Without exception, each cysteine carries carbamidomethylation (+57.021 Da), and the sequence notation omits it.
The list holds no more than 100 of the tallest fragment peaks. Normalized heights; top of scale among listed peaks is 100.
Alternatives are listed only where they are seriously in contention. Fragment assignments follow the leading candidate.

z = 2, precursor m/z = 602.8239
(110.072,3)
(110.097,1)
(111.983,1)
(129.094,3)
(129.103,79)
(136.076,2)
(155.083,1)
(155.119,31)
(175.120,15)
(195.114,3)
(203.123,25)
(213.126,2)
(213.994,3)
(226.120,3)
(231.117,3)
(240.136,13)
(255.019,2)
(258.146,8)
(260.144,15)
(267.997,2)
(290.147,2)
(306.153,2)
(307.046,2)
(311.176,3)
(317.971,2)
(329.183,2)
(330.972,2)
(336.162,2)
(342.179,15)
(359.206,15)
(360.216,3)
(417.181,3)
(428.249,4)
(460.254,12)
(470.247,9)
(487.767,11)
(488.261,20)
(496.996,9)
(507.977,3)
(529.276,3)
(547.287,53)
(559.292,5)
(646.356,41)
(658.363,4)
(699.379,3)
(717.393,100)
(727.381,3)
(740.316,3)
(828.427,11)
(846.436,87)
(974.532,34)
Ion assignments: 175.120 = y(1) +R, 359.206 = y(3) +PS, 460.254 = y(4) +T, 547.287 = y(5) +S, 646.356 = y(6) +V, 717.393 = y(7) +A, 974.532 = y(9) +KE, 487.767 = y(9)^2, 231.117 = b(2) +VM, 488.261 = b(4) +KE, 559.292 = b(5) +A, 658.363 = b(6) +V, 846.436 = b(8) +ST, 342.179 = y(3)-17, 529.276 = y(5)-18, 699.379 = y(7)-18, 470.247 = b(4)-18, 727.381 = b(7)-18, 828.427 = b(8)-18, 203.123 = a(2), 240.136 = internal KE-18, 258.146 = internal KE, 260.144 = internal MK, 329.183 = internal KEA
Top hit: VMKEAVSTPSR (99%)
Elemental formula: C50H89N15O17S
Precursor error: +4.2 ppm
Bonds covered: 7 of 10
Organism: Homo sapiens
Order taken from the database: V1-M2, K3-E4, P9-S10

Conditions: Sample source (organism): Homo sapiens. Proteins were subjected to digestion with trypsin. How were the ions fragmented? By HCD.